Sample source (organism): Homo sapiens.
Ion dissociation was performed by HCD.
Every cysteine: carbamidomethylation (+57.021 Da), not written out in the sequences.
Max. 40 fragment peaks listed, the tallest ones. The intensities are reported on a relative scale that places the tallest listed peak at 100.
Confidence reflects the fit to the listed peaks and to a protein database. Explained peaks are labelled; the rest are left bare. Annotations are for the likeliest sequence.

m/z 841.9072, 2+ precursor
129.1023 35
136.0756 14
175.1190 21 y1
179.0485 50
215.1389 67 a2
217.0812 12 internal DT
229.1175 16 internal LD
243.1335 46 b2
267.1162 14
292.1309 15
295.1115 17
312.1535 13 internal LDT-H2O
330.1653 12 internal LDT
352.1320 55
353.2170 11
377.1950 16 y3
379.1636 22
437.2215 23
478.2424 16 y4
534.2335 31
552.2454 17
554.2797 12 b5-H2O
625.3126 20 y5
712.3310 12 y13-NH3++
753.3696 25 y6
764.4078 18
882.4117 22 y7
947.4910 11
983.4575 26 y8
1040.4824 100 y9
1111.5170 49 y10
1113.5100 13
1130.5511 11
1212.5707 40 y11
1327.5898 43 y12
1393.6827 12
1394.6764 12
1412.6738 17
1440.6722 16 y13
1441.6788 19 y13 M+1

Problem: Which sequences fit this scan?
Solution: EILDTAGTEQFTAMR
How sure: high, 99%